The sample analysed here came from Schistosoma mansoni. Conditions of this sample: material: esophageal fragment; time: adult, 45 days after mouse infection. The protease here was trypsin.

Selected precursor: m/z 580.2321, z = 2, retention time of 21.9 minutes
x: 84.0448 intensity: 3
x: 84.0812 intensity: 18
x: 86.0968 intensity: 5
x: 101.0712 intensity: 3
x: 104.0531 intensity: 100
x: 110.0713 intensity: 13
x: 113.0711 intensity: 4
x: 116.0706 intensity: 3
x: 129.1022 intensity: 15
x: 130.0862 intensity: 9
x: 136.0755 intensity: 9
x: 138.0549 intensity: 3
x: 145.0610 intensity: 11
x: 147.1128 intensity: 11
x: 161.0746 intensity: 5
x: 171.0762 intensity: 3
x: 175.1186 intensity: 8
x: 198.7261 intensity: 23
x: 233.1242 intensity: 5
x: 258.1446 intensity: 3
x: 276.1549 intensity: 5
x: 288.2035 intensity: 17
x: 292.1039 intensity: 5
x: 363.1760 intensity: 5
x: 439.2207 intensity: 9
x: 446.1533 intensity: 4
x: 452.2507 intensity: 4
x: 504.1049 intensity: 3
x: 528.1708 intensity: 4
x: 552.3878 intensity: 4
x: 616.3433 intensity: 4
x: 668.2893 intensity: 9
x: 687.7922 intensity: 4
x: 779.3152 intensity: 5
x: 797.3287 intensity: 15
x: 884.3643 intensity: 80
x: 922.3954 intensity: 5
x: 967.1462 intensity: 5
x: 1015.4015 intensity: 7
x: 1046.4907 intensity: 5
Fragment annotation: 147.1128 [y1]; 276.1549 [y2]; 439.2207 [y3]; 668.2893 [y5]; 797.3287 [y6]; 884.3643 [y7]; 1015.4015 [y8]; 145.0610 [b2]; 129.1022 [y1-H2O]; 130.0862 [y1-NH3]; 258.1446 [y2-H2O]; 779.3152 [y6-H2O]; 446.1533 [SEND internal]; 84.0448 [immonium E-H2O]; 84.0812 [immonium K-NH3]; 104.0531 [immonium M]; 136.0755 [immonium Y]
Sequences that fit:
1) SGMSENDYEK (firm, 99%)
Modifications: none | Elemental formula: C46H70N12O21S | Calculated monoisotopic mass: 1158.4499 Da | Error: -0.2 ppm | Cleavages seen: 7 of 9 | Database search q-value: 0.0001 | Measured neutral mass: 1158.450 Da | Stretches of unproven order: S1-G2, N6-D7